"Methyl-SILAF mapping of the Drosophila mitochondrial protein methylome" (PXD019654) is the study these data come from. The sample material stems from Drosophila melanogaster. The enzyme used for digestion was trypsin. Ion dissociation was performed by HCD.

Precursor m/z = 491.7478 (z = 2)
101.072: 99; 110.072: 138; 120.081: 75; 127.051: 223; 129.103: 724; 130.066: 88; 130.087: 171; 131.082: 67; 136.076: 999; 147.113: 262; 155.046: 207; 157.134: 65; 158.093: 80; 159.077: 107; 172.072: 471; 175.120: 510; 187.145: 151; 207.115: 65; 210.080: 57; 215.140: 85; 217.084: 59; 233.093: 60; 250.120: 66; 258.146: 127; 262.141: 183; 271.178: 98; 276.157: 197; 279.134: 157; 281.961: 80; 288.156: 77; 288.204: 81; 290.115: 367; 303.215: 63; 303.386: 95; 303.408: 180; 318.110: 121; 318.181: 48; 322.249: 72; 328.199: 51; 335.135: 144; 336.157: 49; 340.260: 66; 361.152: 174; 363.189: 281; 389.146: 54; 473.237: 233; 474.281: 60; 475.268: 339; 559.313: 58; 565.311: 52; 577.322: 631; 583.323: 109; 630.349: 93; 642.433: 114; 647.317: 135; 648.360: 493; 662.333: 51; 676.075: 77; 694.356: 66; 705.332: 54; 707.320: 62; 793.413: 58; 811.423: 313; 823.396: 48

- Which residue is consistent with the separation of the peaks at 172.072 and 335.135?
  They sit 163.063 apart, and that matches tyrosine (Y) (residue mass 163.063).

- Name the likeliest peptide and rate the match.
  GNYATLTDK
ID confidence: 99%

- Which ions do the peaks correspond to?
  129.103 y1-H2O, 130.087 y1-NH3, 136.076 imm. Y, 147.113 y1, 155.046 b2-NH3, 172.072 b2, 187.145 int TL-CO, 215.140 int TL, 217.084 int TD, 262.141 y2, 318.110 b3-NH3, 335.135 b3, 336.157 int YAT, 363.189 y3, 389.146 b4-NH3, 559.313 y5-H2O, 577.322 y5, 630.349 y6-H2O, 648.360 y6, 793.413 y7-H2O, 811.423 y7

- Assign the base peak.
  The signal at m/z 136.076 corresponds to imm. Y, namely the immonium ion of tyrosine.

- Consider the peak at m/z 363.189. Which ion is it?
  The signal at m/z 363.189 corresponds to y3, namely the last 3 residues (TDK), charge 1+.